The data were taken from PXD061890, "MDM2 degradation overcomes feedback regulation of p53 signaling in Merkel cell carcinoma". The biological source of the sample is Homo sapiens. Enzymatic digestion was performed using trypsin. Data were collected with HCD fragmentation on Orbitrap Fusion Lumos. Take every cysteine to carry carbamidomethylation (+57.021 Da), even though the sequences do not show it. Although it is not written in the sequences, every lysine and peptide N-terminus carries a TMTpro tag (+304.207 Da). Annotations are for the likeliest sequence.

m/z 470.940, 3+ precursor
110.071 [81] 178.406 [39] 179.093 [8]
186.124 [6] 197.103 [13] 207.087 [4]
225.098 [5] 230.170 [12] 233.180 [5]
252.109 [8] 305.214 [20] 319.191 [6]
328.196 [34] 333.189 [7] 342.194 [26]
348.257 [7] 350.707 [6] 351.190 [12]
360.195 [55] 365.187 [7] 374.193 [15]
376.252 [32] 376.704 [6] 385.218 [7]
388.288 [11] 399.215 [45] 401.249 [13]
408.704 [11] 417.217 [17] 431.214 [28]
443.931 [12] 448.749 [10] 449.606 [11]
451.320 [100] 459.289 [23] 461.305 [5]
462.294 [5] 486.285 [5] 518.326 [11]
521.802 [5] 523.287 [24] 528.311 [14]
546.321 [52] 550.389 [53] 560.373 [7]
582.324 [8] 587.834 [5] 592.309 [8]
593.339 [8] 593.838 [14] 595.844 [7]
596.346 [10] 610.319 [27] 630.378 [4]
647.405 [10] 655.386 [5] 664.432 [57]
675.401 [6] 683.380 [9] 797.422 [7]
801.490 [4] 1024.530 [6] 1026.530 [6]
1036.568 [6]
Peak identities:
451.32,y1
550.39,y2
664.43,y3
801.49,y4
401.25,y4 2+
376.25,b1
523.29,b2
610.32,b3
374.19,b4 2+
431.21,b5 2+
647.41,y3-NH3
459.29,b2-CH4SO
546.32,b3-CH4SO
592.31,b3-H2O
683.38,b4-CH4SO
365.19,b4-H2O 2+
797.42,b5-CH4SO
348.26,a1
582.32,a3
449.61,p-CH4SO 3+
197.10,internal-SH-CO
207.09,internal-SH-H2O
225.10,internal-SH
252.11,internal-HN
110.07,immonium H
305.21,intact tag
Shortlist: {"AM(ox)SHNVK": "high"}
Modified residues: oxidation on M2
Molecular formula: C48[13C]14H105N13[15N]4O17S
Intensity explained: 57%
Bond coverage: 6 of 6
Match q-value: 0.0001
Protein match: Ribonucleases P/MRP protein subunit POP1 (POP1, Q99575)
Position in protein: 143-149
Organism: Homo sapiens
Order not fixed by the main ion series: none